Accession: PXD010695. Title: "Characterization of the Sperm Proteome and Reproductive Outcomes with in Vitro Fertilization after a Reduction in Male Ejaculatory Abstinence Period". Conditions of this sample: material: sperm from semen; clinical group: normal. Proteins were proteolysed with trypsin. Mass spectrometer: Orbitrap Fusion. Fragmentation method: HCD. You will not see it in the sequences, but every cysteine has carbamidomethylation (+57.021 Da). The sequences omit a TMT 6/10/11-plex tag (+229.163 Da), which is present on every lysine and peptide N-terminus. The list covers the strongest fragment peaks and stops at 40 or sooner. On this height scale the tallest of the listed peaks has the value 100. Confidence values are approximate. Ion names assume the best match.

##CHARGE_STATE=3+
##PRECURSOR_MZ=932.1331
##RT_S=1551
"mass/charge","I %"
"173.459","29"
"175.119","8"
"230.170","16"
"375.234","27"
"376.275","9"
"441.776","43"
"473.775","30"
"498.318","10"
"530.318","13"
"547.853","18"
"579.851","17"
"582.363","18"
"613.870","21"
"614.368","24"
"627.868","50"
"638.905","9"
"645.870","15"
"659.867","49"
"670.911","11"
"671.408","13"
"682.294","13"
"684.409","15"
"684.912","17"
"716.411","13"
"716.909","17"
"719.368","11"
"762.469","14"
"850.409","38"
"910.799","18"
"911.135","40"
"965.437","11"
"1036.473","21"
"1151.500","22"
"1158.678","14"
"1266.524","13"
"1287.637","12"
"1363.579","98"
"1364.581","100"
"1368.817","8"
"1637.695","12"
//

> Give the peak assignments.
y1: 175.119
tag ion: 230.170
y3: 375.234
b4++: 473.775
b5++: 530.318
b6++: 579.851
b7++: 659.867
y13++: 682.294
b8++: 716.411
b8++ 13C: 716.909
y7: 719.368
y8: 850.409
precursor-CH4SO+++: 910.799
precursor-CH4SO+++ 13C: 911.135
y9: 965.437
y10: 1036.473
y11: 1151.500
y12: 1266.524
y13: 1363.579
y13 13C: 1364.581

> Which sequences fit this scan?
M[Oxidation]KPDIVCIPDDADMGTADSLR
Probability correct: 99%

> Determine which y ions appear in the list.
y1, y3, y7, y8, y9, y10, y11, y12 and y13.

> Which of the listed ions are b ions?
b4, b5, b6, b7 and b8.

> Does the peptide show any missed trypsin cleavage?
No.

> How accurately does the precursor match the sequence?
+0.8 ppm, based on a calculated m/z of 932.1324.